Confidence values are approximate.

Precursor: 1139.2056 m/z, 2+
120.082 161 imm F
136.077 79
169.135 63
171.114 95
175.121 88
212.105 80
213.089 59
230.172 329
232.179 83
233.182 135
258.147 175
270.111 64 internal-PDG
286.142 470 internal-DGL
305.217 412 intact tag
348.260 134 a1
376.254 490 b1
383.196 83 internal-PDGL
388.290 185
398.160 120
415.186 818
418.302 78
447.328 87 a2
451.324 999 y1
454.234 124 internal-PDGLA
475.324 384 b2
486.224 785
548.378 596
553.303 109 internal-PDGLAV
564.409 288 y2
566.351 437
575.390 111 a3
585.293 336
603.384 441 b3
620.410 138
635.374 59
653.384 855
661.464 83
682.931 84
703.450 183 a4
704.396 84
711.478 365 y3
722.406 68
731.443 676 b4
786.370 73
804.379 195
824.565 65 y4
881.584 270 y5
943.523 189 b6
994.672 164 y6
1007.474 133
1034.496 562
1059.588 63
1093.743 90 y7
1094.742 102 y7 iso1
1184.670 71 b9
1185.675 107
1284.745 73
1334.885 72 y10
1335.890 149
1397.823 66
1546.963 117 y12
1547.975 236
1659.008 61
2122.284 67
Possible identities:
  [TMTpro]-AVQQPDGLAVLGIFLK[TMTpro], probability 0.99
PTMs: a TMTpro tag on the N-terminus and a TMTpro tag on K16
Monoisotopic mass: 2276.3753 Da
Intensity explained: 47%
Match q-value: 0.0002
Protein's organism: Mus musculus
Neutral mass: 2276.397 Da

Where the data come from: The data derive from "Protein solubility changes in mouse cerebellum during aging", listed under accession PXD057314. Sample from Mus musculus. Sample details: run type: fraction series; material: cerebellum; fraction: 42. The proteins were cleaved with trypsin. Tandem mass spectra were obtained on Orbitrap Exploris 480 by means of HCD fragmentation.